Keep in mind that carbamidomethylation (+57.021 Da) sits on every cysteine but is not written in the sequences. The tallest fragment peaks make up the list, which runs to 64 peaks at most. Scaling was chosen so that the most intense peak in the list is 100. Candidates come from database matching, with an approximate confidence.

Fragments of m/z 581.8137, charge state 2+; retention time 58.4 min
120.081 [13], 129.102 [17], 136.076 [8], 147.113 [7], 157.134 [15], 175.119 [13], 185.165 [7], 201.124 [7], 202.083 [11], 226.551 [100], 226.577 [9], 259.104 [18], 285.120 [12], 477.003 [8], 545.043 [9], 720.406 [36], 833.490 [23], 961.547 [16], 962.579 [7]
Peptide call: SNGALGEVFIR [0.99]
Modified residues: none; Monoisotopic mass: 1161.6142 Da; Share of listed intensity explained: 39%; Bond coverage: 5 of 10; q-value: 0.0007; Precursor neutral mass: 1161.613 Da; Residues whose order the peaks leave open: S1-N2, G6-I10
Annotated peaks:
| m/z | ion |
|---|---|
| 175.119 | y1 +R |
| 720.406 | y6 |
| 833.490 | y7 +L |
| 961.547 | y9 +GA |
| 202.083 | b2 +SN |
| 259.104 | b3 +G |
| 120.081 | F immonium |

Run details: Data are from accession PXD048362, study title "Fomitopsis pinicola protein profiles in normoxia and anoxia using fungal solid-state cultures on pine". Organism: Fomitopsis pinicola. The peptides result from digestion with trypsin. The experiment used Orbitrap Exploris 480 as its mass spectrometer.